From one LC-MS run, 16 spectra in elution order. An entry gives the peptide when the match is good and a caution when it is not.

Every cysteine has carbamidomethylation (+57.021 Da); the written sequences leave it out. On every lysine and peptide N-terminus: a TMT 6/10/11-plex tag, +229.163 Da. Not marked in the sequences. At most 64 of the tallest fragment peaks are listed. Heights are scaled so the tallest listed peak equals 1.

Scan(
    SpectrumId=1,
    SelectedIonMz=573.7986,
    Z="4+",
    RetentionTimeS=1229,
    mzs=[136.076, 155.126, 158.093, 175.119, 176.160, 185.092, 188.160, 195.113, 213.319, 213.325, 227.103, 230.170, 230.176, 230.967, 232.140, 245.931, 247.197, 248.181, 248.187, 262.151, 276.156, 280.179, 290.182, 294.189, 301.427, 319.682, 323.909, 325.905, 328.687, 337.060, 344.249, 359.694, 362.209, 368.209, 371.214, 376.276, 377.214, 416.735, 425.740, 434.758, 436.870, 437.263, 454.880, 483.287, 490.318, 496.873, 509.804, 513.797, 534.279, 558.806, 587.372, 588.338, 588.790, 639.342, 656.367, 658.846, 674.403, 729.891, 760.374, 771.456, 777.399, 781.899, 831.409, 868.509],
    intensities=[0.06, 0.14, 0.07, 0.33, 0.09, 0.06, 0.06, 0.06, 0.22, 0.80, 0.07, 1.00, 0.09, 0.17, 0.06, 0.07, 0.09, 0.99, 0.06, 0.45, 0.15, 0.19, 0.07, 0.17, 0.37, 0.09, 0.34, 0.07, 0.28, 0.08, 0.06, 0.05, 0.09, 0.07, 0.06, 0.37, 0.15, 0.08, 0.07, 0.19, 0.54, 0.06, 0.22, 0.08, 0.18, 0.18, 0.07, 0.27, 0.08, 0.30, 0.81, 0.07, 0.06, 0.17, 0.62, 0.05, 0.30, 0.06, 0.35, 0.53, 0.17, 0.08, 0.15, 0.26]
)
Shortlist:
- NGKDQDAEQAPEYRGR, 90%
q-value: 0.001
Species: Mus musculus
Observed mass: 2291.165 Da
Order not shown by the fragments: N1-D4, Q5-D6, A7-E8, Q9-A10, P11-E12, Y13-R14
Fragment assignments:
175.12 y1
232.14 y2
276.16 y4++
777.40 y6
588.79 y10++
437.26 b4++
558.81 b6++
658.85 b8++
158.09 y1-NH3
371.21 y3-NH3
534.28 y4-NH3
760.37 y6-NH3
831.41 y7-NH3
136.08 immonium Y
230.17 tag ion

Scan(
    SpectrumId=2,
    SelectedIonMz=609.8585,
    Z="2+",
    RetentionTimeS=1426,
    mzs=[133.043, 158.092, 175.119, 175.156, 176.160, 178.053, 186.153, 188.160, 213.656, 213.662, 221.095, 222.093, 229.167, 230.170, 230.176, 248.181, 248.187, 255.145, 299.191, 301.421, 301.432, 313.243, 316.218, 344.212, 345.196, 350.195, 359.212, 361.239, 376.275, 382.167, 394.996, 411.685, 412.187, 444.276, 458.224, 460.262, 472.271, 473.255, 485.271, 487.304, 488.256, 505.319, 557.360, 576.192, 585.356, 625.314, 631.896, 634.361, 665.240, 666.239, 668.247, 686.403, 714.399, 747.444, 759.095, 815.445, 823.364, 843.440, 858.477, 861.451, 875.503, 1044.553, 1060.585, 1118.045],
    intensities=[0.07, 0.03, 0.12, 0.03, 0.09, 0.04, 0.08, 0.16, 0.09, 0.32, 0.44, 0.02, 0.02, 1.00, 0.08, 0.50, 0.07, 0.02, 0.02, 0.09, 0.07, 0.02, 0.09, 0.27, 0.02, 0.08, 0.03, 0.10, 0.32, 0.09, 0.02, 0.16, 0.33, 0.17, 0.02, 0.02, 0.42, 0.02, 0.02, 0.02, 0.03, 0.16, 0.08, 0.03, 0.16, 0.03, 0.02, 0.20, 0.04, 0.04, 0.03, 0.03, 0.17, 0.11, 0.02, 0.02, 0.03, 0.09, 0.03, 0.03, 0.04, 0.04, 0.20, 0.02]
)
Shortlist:
- GNALEEK, 25%
- NGALEEK, 15%
These differ by one swap of neighbours.
Observed mass: 1217.702 Da
Fragment assignments for the leading candidate:
376.28 y1
505.32 y2
634.36 y3
747.44 y4
472.27 b3
585.36 b4
714.40 b5
843.44 b6
487.30 y2-H2O
444.28 a3
557.36 a4
686.40 a5
815.45 a6
230.17 tag ion

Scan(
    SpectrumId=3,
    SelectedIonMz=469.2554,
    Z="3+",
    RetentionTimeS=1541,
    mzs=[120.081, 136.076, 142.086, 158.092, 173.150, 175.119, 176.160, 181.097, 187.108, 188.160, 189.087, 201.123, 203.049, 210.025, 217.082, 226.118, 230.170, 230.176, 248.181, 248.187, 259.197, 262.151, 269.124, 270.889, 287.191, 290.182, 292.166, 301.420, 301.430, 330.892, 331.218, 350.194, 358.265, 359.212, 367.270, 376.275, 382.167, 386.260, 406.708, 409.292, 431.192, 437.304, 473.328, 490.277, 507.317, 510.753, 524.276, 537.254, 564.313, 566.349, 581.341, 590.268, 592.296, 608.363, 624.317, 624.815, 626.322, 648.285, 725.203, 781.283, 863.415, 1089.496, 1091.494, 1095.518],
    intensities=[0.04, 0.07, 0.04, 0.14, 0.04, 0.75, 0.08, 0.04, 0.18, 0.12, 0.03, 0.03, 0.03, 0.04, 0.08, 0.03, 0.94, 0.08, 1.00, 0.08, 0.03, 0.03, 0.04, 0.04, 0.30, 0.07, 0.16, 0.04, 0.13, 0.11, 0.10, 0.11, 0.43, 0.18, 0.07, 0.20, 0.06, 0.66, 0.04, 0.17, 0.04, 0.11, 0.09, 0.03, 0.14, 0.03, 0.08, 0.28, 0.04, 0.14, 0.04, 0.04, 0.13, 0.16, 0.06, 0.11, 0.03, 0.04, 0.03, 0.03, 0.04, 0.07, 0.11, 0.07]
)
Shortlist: no reliable match
Observed mass: 1404.744 Da

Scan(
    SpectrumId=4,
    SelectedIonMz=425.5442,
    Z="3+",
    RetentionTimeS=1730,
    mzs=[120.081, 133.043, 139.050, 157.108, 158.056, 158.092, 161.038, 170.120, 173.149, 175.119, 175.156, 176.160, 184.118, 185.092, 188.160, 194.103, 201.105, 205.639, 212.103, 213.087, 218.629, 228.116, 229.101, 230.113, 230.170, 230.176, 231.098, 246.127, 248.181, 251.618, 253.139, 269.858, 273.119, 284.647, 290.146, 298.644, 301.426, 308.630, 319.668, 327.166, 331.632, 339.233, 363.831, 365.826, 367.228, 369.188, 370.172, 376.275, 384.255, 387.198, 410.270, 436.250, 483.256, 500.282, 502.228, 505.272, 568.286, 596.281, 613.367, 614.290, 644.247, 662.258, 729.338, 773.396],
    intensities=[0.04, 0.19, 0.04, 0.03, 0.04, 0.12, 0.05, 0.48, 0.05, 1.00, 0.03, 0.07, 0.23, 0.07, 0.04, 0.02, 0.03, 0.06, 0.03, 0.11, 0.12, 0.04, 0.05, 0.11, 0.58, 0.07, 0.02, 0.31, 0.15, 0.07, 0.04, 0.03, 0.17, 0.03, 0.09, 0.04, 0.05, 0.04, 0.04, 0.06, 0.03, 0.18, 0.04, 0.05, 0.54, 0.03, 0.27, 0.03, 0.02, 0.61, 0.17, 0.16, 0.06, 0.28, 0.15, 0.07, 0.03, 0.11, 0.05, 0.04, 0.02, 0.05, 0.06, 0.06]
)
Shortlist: unidentified
Observed mass: 1273.611 Da

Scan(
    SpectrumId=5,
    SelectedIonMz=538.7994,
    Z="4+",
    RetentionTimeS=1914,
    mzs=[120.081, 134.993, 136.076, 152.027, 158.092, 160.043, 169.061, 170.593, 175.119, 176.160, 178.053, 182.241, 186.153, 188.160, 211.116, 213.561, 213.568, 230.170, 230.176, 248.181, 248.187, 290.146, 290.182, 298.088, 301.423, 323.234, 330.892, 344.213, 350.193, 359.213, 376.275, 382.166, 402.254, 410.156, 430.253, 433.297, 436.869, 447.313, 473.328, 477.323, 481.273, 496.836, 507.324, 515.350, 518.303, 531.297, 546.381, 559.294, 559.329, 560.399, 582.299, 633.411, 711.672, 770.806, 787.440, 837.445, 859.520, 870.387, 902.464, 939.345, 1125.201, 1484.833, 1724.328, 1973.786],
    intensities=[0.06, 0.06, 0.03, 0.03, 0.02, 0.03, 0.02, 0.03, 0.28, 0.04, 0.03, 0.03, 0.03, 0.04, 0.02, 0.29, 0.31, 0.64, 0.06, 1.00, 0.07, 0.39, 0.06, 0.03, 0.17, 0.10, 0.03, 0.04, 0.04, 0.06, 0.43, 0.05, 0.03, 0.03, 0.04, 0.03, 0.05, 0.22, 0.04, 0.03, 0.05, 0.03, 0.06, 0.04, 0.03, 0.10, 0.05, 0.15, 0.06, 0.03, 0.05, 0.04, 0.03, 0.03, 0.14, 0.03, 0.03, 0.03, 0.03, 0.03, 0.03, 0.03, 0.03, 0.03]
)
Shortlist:
- EAETRAEFAERSVAK, 95%
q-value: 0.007
Observed mass: 2151.168 Da
Order not shown by the fragments: T4-F8, A9-R11
Fragment assignments:
376.28 y1
447.31 y2
546.38 y3
633.41 y4
359.21 b1
430.25 b2
559.29 b3
582.30 b8++
402.25 a2
531.30 a3
120.08 immonium F
230.17 tag ion

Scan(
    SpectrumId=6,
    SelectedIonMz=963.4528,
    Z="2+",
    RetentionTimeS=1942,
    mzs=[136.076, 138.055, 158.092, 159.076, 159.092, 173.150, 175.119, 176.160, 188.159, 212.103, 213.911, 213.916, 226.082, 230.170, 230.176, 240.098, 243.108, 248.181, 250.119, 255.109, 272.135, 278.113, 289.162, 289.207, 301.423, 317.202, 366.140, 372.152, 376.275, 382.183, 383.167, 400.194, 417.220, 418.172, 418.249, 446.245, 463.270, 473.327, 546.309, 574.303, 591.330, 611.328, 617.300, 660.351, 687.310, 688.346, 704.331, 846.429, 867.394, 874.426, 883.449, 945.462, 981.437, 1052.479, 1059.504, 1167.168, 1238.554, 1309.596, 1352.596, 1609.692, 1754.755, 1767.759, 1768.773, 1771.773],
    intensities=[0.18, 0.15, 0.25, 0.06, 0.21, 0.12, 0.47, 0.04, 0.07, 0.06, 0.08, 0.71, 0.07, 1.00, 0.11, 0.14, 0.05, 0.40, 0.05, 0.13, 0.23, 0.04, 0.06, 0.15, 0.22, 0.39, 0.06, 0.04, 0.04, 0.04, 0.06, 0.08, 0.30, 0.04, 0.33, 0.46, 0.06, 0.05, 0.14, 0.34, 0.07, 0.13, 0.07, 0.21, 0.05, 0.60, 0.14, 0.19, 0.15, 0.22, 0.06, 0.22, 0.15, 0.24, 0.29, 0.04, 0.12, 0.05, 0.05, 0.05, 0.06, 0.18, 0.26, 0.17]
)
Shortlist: unassigned
Observed mass: 1924.891 Da

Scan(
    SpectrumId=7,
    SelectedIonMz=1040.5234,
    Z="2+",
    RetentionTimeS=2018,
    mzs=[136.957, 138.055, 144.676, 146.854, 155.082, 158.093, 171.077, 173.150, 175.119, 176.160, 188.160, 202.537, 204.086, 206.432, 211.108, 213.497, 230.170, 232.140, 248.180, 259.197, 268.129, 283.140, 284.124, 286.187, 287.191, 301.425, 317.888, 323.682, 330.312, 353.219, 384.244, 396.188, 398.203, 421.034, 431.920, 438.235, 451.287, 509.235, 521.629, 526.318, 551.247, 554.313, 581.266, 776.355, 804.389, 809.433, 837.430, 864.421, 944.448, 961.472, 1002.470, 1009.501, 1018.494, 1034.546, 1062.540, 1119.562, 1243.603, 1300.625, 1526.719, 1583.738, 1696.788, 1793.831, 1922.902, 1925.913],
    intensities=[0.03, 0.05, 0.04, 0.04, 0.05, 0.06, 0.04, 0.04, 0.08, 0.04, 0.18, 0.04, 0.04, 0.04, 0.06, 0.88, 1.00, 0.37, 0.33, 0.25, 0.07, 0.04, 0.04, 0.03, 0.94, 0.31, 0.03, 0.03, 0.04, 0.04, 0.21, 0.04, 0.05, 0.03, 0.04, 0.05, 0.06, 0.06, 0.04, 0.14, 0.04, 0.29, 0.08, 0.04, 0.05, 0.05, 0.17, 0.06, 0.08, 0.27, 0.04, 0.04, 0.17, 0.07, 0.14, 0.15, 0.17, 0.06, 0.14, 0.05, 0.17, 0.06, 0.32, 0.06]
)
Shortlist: no peptide assigned
Observed mass: 2079.032 Da

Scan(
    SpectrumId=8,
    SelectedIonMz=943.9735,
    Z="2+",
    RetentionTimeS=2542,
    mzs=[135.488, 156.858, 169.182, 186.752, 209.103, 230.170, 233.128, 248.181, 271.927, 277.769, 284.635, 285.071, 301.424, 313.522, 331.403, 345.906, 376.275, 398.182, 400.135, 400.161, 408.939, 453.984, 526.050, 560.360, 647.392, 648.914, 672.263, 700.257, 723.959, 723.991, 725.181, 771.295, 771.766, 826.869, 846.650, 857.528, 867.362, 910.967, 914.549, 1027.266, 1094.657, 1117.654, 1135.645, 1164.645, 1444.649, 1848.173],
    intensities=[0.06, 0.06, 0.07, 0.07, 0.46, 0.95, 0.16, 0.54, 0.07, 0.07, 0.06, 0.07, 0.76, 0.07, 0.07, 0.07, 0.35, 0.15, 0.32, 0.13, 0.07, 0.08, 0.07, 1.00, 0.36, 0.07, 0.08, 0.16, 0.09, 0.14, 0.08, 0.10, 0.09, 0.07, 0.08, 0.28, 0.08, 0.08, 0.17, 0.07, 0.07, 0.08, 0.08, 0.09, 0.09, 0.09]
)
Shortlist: unassigned
Observed mass: 1885.932 Da

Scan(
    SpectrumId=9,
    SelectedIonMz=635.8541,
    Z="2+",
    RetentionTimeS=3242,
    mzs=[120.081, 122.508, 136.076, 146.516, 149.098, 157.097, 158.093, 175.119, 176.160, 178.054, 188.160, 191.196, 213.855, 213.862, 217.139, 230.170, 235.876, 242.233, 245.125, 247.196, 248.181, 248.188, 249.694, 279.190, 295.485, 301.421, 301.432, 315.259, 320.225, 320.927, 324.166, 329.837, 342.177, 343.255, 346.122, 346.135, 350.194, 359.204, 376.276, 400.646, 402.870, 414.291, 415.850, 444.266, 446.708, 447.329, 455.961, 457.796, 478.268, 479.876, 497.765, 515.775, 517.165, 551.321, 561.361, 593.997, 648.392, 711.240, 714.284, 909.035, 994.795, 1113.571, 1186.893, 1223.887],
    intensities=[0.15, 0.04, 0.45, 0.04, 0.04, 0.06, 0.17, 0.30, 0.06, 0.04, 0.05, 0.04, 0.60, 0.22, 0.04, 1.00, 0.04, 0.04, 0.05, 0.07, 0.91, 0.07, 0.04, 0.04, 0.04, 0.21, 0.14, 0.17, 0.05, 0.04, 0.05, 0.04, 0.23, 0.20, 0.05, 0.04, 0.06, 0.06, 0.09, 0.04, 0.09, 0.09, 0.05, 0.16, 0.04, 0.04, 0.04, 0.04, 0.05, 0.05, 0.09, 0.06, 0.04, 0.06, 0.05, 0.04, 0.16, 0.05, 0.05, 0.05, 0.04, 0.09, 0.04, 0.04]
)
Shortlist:
- LAFSYTPSR, 65%
Observed mass: 1269.694 Da
Fragment assignments:
175.12 y1
359.20 y3
343.26 b1
414.29 b2
561.36 b3
648.39 b4
158.09 y1-NH3
245.13 y2-NH3
342.18 y3-NH3
315.26 a1
120.08 immonium F
136.08 immonium Y
230.17 tag ion

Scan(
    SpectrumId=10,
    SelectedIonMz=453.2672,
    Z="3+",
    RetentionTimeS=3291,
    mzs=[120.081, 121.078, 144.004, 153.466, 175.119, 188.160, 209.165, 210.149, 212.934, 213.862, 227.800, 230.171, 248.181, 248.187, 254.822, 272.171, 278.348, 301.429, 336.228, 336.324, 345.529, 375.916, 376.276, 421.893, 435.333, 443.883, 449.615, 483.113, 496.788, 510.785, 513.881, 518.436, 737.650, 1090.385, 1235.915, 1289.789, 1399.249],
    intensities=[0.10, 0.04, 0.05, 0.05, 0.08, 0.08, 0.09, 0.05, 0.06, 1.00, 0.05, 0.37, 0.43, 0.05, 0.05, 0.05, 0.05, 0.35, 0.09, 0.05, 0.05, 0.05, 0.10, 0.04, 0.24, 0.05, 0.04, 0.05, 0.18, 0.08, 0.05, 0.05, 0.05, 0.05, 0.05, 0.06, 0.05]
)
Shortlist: unassigned
Observed mass: 1356.780 Da

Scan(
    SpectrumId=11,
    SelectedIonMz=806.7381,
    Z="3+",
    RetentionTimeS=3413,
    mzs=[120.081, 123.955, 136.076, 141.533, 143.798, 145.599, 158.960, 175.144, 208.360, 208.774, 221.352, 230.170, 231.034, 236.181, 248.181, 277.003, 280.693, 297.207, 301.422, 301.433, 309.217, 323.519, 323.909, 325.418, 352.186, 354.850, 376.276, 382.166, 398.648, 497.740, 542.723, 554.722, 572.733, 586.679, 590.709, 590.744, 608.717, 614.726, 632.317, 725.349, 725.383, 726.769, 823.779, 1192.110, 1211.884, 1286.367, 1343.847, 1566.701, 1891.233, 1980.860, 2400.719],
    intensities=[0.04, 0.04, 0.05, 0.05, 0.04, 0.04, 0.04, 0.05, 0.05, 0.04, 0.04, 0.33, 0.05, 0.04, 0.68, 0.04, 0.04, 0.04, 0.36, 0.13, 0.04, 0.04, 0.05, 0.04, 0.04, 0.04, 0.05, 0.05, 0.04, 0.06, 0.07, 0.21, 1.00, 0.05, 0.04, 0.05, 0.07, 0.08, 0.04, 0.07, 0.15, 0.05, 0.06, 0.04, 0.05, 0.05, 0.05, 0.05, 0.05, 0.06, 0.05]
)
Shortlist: not identified
Observed mass: 2417.192 Da

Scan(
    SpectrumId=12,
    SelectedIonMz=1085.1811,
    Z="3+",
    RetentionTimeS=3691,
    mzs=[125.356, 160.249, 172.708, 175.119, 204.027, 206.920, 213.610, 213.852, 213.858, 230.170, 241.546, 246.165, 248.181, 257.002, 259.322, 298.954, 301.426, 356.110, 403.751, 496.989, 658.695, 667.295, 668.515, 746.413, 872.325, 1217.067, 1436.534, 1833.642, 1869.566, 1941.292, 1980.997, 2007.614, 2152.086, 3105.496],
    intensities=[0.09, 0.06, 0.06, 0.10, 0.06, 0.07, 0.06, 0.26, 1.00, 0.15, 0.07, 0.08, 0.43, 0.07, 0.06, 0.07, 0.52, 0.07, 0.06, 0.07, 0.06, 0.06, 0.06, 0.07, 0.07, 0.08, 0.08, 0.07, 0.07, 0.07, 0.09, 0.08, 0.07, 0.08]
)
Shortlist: no peptide assigned
Observed mass: 3252.521 Da

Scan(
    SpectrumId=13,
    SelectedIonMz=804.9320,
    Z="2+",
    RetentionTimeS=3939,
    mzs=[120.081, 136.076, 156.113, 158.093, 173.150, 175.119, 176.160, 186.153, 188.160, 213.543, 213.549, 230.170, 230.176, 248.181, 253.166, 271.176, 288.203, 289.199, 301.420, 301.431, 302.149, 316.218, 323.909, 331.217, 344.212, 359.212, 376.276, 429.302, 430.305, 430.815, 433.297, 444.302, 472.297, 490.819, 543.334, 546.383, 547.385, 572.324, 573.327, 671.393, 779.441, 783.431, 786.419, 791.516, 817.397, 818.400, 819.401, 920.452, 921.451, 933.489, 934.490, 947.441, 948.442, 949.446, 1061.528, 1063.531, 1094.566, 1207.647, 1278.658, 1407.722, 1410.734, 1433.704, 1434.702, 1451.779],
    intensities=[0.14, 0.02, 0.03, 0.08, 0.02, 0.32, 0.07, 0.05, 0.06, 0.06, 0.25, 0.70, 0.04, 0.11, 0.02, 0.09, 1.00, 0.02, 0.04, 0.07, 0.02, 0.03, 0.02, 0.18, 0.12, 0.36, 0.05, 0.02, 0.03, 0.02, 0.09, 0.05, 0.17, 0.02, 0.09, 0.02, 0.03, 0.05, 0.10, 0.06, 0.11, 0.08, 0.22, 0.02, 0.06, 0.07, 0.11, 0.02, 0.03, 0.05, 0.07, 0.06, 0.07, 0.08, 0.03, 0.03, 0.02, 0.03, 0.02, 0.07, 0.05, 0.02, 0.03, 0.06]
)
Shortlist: none found
Observed mass: 1607.849 Da

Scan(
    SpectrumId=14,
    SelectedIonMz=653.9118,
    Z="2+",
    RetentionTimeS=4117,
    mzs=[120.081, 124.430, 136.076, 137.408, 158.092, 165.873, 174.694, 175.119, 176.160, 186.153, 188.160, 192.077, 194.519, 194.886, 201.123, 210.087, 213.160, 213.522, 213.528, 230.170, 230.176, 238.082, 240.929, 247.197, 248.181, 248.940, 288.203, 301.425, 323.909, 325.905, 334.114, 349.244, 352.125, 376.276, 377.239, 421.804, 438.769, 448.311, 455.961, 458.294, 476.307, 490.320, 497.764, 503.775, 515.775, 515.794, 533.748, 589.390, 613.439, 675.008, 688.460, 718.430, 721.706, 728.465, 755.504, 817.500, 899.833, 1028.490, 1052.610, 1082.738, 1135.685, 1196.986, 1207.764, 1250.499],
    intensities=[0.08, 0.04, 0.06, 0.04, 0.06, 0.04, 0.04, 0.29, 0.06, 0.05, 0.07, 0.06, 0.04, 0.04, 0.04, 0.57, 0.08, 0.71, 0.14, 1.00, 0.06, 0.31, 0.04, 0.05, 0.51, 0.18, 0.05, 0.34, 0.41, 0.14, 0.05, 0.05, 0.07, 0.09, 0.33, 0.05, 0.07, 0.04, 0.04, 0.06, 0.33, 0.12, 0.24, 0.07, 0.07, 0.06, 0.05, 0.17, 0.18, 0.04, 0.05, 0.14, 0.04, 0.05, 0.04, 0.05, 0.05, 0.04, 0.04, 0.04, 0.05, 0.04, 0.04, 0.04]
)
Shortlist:
- FVLVENK, 70%
Observed mass: 1305.809 Da
Fragment assignments:
376.28 y1
490.32 y2
718.43 y4
377.24 b1
476.31 b2
589.39 b3
688.46 b4
817.50 b5
458.29 b2-H2O
349.24 a1
448.31 a2
120.08 immonium F
230.17 tag ion

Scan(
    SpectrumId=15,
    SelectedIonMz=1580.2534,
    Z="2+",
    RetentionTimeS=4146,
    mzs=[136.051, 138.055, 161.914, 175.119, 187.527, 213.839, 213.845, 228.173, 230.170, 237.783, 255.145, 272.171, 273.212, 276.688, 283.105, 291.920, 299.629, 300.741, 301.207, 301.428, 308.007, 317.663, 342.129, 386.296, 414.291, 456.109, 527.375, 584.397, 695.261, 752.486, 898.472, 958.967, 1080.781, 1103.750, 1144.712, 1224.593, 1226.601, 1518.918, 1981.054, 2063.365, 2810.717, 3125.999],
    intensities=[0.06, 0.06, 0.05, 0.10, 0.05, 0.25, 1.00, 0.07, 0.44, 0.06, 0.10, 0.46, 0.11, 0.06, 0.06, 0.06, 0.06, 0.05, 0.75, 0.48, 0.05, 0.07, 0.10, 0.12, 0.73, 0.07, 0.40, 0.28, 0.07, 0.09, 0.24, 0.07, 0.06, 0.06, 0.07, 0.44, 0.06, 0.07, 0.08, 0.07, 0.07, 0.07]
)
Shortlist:
- ALLGPAPEDEDEPAADDGPGDQALGAGEPR, 90%
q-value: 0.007
Species: Mus musculus
Observed mass: 3158.492 Da
Order not shown by the fragments: P5-A6, P7-D17, G18-D21, Q22-E28
Fragment assignments:
175.12 y1
272.17 y2
898.47 y9
1224.59 y13
301.21 b1
414.29 b2
527.38 b3
584.40 b4
752.49 b6
255.15 y2-NH3
273.21 a1
386.30 a2
342.13 int. PED
230.17 tag ion

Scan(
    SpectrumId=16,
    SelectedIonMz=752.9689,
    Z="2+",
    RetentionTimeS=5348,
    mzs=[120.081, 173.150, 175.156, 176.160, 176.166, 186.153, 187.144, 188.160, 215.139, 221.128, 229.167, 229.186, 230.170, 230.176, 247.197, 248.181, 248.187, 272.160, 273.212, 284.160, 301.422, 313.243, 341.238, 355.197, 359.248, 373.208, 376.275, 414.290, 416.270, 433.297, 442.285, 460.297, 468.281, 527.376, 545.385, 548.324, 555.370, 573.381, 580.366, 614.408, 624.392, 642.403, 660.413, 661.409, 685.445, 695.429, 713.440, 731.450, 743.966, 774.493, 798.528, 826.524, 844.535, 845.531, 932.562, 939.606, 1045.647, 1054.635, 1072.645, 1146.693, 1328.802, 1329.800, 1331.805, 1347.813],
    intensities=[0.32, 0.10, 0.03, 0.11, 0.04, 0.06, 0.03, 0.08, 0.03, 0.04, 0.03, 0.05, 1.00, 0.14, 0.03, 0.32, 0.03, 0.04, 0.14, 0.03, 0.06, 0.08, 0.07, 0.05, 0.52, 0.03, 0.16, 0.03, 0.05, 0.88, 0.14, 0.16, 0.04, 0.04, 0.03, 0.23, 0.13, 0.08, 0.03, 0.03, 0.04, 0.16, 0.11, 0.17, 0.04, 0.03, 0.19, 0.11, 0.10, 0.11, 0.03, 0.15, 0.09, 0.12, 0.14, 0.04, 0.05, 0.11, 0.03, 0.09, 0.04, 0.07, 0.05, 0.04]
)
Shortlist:
- KEQIDGK, 40%
Observed mass: 1503.923 Da
Fragment assignments:
376.28 y1
433.30 y2
548.32 y3
661.41 y4
844.54 b3
1072.65 b5
359.25 y1-NH3
416.27 y2-NH3
826.52 b3-H2O
939.61 b4-H2O
1054.64 b5-H2O
743.97 p-H2O++
230.17 tag ion

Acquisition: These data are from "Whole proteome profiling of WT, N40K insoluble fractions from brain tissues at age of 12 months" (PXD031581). This sample is of Mus musculus origin. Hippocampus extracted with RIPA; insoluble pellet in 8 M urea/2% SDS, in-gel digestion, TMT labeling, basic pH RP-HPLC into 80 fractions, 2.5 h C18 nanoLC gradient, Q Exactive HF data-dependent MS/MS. Digestion was done with trypsin. Spectra were recorded on Q Exactive HF using HCD fragmentation.